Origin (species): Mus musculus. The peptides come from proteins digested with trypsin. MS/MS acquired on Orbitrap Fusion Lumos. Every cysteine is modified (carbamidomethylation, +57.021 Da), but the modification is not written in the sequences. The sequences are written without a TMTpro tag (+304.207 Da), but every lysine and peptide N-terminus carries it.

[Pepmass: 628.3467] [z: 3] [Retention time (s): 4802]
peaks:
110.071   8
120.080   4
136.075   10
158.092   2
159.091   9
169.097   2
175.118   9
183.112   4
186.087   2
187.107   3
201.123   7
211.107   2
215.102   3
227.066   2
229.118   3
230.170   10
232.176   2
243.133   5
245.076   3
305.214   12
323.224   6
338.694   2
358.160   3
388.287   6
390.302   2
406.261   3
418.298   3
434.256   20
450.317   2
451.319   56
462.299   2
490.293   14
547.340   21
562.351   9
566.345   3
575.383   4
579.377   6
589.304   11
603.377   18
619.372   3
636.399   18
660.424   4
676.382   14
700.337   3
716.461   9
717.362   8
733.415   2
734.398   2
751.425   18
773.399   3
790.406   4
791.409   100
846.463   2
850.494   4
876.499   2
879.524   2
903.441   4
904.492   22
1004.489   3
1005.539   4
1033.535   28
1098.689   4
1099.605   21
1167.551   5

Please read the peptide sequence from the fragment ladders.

The precursor has m/z 628.3467 and charge 3+, which gives a neutral mass of 1882.018 Da.

y ladder as read from the C-terminus, with water plus a proton (19.018) as the base:
y1 451.319: +432.301 = K(+304.21)
y2 579.377: +128.058 = Q
y3 636.399: +57.022 = G
y4 751.425: +115.026 = D
y5 850.494: +99.069 = V
Gap from the last y ion to MH+: 1032.53 = a stretch of undetermined residues

Series: b; read from: N-terminus; start: a proton (1.007):
b1 434.256: +433.249 = E with the terminal +304.21
b2 547.340: +113.084 = L/I
b3 676.382: +129.042 = E
b4 791.409: +115.027 = D
b5 904.492: +113.083 = L/I
b6 1033.535: +129.043 = E

Answer: the peptide is ELEDLEVDGQK, with calculated mass 1882.018 Da. The mass differences alone cannot distinguish L from I.

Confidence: 0.99
Assignments: y1 at 451.319; y2 at 579.377; y3 at 636.399; y4 at 751.425; y5 at 850.494; b1 at 434.256; b2 at 547.340; b3 at 676.382; b4 at 791.409; b5 at 904.492; b6 at 1033.535; y2-NH3 at 562.351; y3-NH3 at 619.372; y4-H2O at 733.415; y4-NH3 at 734.398; b4-H2O at 773.399; a1 at 406.261; a5 at 876.499; a6 at 1005.539; internal GQ-CO at 158.092; internal GQ at 186.087; internal VD-CO at 187.107; internal DL-CO at 201.123; internal VD at 215.102; internal ED-H2O at 227.066; internal DL at 229.118; internal LE at 243.133; internal ED at 245.076; internal LED at 358.160; tag ion at 305.214